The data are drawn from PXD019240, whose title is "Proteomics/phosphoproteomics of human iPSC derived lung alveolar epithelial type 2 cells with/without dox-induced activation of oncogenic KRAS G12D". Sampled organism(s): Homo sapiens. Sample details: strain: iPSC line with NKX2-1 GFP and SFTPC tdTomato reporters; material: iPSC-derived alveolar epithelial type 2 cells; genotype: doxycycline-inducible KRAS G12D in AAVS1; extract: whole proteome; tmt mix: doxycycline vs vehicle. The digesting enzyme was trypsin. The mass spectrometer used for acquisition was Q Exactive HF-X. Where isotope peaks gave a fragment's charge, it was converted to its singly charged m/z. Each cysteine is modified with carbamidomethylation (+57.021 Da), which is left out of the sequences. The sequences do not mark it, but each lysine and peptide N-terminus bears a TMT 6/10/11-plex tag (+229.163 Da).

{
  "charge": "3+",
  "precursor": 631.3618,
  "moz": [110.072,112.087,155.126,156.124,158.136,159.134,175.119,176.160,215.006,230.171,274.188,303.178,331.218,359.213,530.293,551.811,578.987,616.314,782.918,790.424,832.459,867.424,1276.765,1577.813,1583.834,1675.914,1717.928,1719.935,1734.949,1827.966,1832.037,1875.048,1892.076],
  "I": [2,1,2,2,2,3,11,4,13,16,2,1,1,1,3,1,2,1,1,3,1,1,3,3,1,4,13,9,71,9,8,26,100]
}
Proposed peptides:
* EQEKEEKER (90%)
PTMs: only the fixed ones
Formula: C72[13C]12H141N18[15N]3O27
Error: +0.9 ppm
Matched intensity: 42%
Bond coverage: 4 of 8
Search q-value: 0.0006
Source protein: Hepatoma-derived growth factor-related protein 2 (HDGFL2, Q7Z4V5)
Fragment annotation: 112.09: imm. R-NH3, 175.12: y1, 230.17: cleaved tag, 359.21: b1, 551.81: b5(2+), 616.31: b3, 1276.77: y6, 1892.08: p